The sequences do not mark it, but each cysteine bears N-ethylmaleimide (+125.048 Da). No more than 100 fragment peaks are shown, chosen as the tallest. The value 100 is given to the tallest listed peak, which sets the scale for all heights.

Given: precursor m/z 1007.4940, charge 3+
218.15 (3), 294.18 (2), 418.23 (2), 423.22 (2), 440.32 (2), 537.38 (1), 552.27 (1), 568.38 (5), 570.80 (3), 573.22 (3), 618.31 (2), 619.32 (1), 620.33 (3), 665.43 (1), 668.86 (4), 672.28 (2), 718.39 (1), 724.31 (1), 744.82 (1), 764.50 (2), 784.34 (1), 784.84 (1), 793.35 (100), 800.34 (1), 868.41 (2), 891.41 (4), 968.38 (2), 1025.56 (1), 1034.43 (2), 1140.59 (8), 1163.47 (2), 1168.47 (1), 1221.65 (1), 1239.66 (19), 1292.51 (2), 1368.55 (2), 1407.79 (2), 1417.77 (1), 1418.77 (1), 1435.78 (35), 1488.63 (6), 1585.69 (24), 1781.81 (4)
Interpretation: KVIVQPDSSADVPVPPVEEGDEDAEAEAK (0.99)
Calculated mass: 3019.4510 Da; Precursor mass error: +3.0 ppm; Matched intensity: 94%; Cleavages seen: 15 of 28; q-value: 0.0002
Fragment ions: y15++ = 793.35, b14 = 1435.78, y15 = 1585.69, b12 = 1239.66, b11 = 1140.59, y14 = 1488.63, b5 = 568.38, b13++ = 668.86, y17++ = 891.41, y17 = 1781.81, b12++ = 620.33, b11++ = 570.80, internal PDSSAD = 573.22, y2 = 218.15, y12 = 1292.51, y10 = 1034.43, y11 = 1163.47, y4 = 418.23, a14 = 1407.79, internal PVP = 294.18, y6 = 618.31, b4 = 440.32, internal PPVE = 423.22, b12-H2O = 1221.65, y14++ = 744.82, y15-H2O++ 13C = 784.84, y15-H2O++ = 784.34, b14-H2O 13C = 1418.77, b14-H2O = 1417.77, b10 = 1025.56, internal PPVEE = 552.27, b6 = 665.43, b14++ = 718.39

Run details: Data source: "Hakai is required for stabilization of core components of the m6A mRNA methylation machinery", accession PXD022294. Organism of origin: Drosophila melanogaster. For digestion, trypsin was used. The peptide ions were fragmented by HCD; the mass spectrometer was Q Exactive Plus.